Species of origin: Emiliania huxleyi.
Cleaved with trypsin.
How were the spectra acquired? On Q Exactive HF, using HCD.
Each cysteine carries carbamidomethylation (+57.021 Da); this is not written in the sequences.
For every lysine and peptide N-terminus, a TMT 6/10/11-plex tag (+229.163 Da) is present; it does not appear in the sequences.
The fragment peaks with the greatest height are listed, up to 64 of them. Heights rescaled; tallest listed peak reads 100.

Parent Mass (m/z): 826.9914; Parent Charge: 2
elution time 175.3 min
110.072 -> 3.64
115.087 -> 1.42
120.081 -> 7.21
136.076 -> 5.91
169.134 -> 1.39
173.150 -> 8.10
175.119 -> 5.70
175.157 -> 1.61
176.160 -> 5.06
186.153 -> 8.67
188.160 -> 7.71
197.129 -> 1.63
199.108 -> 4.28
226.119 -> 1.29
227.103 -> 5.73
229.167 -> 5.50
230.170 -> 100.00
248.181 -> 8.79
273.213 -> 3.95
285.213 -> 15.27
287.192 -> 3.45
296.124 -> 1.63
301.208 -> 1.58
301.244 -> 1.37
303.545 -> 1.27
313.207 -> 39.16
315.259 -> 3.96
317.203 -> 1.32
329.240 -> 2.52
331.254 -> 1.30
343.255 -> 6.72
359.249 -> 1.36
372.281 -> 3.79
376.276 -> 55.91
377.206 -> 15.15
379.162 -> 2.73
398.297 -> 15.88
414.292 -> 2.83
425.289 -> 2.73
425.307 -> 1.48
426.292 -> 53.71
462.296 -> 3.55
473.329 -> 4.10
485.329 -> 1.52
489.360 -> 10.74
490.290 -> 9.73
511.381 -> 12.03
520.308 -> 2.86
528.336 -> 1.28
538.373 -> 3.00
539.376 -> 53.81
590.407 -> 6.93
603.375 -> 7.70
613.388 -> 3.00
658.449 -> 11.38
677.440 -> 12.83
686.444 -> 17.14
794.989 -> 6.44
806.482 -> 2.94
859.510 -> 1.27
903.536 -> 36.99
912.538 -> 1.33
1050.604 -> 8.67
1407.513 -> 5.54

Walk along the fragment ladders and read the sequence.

Converting the precursor at m/z 826.9914 (2+) to neutral mass gives 1651.968 Da.

For the y series, read from the C-terminus and start from water plus a proton (19.018):
y1 376.276: +357.258 = K(+229.16)
y2 489.360: +113.084 = L/I
y3 590.407: +101.047 = T
y4 677.440: +87.033 = S
y5 806.482: +129.042 = E
y6 903.536: +97.054 = P
y7 1050.604: +147.068 = F
Step from the last y ion to MH+: 602.37 = residues left unassigned

Series: b; read from: N-terminus; start: a proton (1.007):
b1 377.206: +376.199 = M(+15.99) with the terminal +229.16
b2 490.290: +113.084 = L/I
b3 603.375: +113.085 = L/I

The matching sequence is M[+15.9949]LLFPESTIK, which has a calculated mass of 1651.962 Da. Note that the steps do not separate L from I.

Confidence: 99%
Fragment assignments: [(376.276, "y1"), (489.360, "y2"), (590.407, "y3"), (677.440, "y4"), (806.482, "y5"), (903.536, "y6"), (1050.604, "y7"), (377.206, "b1"), (490.290, "b2"), (603.375, "b3"), (359.249, "y1-17"), (426.292, "b2-64"), (539.376, "b3-64"), (686.444, "b4-64"), (912.538, "b6-64"), (462.296, "a2"), (794.989, "prec-64^2"), (120.081, "F immonium"), (230.170, "tag ion")]